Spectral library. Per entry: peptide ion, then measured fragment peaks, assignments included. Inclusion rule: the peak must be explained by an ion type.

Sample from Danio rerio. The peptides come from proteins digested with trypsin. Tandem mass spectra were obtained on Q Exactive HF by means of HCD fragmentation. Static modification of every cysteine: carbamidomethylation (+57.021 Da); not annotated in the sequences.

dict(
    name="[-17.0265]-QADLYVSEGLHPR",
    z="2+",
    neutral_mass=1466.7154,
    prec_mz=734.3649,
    mz=[110.072,136.076,175.120,272.173,383.194,411.188,574.250,673.324,708.384,795.414,889.404,894.479],
    abundance=[29,46,31,36,45,41,27,21,20,100,26,62],
    annotation=["H immonium","Y immonium","y1","y2","a4","b4","b5","b6","y6","y7","b8","y8"]
)
Chance of being right: 0.99

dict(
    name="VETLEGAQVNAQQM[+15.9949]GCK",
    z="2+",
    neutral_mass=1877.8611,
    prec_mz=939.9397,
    mz=[147.114,229.118,312.154,330.167,364.166,838.356,952.400,1051.469,1115.536,1243.588,1307.574,1436.636],
    abundance=[29,26,36,62,35,37,100,50,26,31,75,26],
    annotation=["y1","b2","b3-H2O","b3","y3","y7","y8","y9","y10-CH4SO","y12-CH4SO","y12","y13"]
)
Chance of being right: 0.99